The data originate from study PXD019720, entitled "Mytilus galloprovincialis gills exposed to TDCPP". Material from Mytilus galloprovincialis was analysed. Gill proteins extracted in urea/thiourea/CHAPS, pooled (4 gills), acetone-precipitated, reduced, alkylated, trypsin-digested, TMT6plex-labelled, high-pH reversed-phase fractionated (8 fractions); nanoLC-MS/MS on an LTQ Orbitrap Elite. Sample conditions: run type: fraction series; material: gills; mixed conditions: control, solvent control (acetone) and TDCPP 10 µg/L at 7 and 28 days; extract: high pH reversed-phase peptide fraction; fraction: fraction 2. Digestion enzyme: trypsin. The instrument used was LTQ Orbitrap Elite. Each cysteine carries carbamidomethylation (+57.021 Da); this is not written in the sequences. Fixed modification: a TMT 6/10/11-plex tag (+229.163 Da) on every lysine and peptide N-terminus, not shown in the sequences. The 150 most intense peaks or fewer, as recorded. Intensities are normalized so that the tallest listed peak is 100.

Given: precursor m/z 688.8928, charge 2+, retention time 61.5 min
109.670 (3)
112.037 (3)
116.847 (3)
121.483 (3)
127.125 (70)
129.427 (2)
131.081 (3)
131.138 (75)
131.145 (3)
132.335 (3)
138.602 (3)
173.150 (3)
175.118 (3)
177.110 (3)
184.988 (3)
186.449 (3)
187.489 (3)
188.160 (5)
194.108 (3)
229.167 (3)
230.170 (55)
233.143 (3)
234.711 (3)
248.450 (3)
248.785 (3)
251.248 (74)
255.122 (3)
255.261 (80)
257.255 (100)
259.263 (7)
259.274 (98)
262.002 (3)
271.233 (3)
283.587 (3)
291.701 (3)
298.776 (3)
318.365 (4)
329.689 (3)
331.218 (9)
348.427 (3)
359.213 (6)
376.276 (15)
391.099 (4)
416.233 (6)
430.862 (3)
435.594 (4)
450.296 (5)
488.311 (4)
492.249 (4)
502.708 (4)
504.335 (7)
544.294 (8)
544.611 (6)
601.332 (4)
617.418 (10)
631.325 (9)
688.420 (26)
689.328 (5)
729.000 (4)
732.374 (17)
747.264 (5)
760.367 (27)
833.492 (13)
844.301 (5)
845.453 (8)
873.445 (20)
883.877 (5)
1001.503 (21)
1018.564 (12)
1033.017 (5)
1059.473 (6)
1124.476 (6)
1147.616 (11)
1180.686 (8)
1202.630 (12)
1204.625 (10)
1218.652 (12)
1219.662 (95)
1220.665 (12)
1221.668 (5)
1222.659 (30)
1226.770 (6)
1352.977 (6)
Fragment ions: 127.125 [tag reporter], 131.138 [tag reporter], 131.145 [tag reporter], 230.170 [intact tag], 331.218 [a1], 359.213 [b1], 376.276 [y1], 416.233 [b2], 504.335 [y2], 544.294 [b3], 617.418 [y3], 631.325 [b4], 732.374 [a5], 760.367 [b5], 833.492 [y5], 845.453 [a6], 873.445 [b6], 1001.503 [b7], 1018.564 [y7]
Peptide candidates:
1) EGQSELQK (0.98)
Mods: only the fixed ones | Formula: C53[13C]8H103N13[15N]2O20 | Calculated monoisotopic mass: 1375.7713 Da | Error: -0.2 ppm | Matched intensity: 34% | Backbone bonds with an ion: 7 of 7 | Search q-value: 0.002 | Measured neutral mass: 1375.771 Da